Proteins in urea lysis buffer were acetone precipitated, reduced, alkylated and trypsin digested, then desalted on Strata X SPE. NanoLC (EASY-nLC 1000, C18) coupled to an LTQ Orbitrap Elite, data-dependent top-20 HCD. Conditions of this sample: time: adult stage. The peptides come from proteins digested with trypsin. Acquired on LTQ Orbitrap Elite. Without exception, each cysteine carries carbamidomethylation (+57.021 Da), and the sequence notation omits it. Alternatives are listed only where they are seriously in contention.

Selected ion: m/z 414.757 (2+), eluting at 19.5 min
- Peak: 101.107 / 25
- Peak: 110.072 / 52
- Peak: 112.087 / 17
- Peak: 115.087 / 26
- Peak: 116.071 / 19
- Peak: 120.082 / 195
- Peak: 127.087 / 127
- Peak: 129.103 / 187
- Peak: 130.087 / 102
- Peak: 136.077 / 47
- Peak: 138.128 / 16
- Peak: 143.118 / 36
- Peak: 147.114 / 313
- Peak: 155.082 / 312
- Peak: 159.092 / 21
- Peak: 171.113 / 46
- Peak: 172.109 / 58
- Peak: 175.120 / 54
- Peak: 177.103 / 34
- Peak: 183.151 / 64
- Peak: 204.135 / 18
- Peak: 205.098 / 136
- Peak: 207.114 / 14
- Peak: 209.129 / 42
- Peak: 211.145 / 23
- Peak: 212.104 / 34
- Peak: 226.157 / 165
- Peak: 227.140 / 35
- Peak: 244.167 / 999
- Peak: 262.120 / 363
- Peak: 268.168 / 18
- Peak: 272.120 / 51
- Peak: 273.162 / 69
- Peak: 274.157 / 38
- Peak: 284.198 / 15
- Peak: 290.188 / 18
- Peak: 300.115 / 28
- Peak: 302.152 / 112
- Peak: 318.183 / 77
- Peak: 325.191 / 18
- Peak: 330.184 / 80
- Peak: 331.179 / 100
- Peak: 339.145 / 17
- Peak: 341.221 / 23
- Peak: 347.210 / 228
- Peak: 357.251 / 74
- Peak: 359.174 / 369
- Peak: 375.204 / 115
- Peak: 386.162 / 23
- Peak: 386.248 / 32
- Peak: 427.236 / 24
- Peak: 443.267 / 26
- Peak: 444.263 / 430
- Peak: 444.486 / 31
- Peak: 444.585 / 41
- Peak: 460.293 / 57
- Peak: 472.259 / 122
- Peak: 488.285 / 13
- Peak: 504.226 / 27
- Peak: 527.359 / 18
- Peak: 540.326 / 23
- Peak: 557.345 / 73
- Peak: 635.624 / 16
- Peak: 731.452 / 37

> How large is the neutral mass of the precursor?
It is 827.499 Da, since (m/z − 1.00728) × 2 gives that value.

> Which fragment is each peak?
147.114	y1 +K
244.167	y2 +P
357.251	y3 +L
527.359	y5 +GL
731.452	y7 +GF
155.082	b2 +PG
302.152	b3 +F
359.174	b4 +G
472.259	b5 +L
129.103	y1-H2O
130.087	y1-NH3
226.157	y2-H2O
227.140	y2-NH3
127.087	a2
274.157	a3
331.179	a4
444.263	a5
143.118	int(GL-CO)
171.113	int(GL)
177.103	int(GF-CO)
183.151	int(LP-CO)
205.098	int(GF)
211.145	int(LP)
262.120	int(GFG)
284.198	int(GLL)
318.183	int(FGL)
375.204	int(GFGL)
101.107	Imm-K
120.082	Imm-F

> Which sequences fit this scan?
PGFGLLPK, near certain

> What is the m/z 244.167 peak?
Peak m/z 244.167 -> y2: the last 2 residues (PK), charge 1+.

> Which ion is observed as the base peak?
The ion at m/z 244.167 is y2, corresponding to the last 2 residues (PK), charge 1+.

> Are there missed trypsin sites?
Count: 0.

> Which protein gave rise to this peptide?
F-type H+-transporting ATPase subunit f (CLF_100546, G7Y3P8, Clonorchis sinensis), residues 111 to 118.